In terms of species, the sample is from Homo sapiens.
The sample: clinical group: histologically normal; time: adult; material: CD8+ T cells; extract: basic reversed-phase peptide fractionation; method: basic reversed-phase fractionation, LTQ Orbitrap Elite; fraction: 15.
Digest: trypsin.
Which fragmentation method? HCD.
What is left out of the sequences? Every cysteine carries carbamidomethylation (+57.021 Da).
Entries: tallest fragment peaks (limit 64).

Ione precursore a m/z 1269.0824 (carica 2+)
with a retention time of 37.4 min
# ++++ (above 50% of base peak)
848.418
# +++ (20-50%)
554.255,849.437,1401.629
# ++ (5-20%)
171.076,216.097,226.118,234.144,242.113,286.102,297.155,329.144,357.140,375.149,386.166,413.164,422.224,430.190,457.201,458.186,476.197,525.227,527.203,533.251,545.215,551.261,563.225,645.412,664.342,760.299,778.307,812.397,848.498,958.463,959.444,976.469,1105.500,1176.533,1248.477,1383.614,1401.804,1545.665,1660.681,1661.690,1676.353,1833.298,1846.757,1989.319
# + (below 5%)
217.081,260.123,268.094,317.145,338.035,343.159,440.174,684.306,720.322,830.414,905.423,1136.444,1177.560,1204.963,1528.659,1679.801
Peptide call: DTSATSQSVNGSPQAEQ[Deamidated]PSLESTSK
Est. probability: 40%
Other candidates: DTSATSQSVN[Deamidated]GSPQAEQPSLESTSK (prob. 40%); DTSATSQSVNGSPQ[Deamidated]AEQPSLESTSK (prob. 5%)
Same sequence; the site is what is uncertain.
Protein: Zinc finger C3HC-type protein 1 (ZC3HC1, Q86WB0) | Protein's organism: Homo sapiens
Peak assignments (top candidate): 234.144 y2 +SK, 422.224 y4 +ST, 551.261 y5 +E, 664.342 y6 +L, 1177.560 y11, 217.081 b2 +DT, 375.149 b4 +SA, 476.197 b5 +T, 563.225 b6 +S, 778.307 b8 +QS, 533.251 y5-H2O, 830.414 y8-H2O, 286.102 b3-H2O, 357.140 b4-H2O, 458.186 b5-H2O, 545.215 b6-H2O, 760.299 b8-H2O, 242.113 GSP internal, 260.123 TSA internal, 297.155 PQA internal, 317.145 TSQ internal, 329.144 QAE internal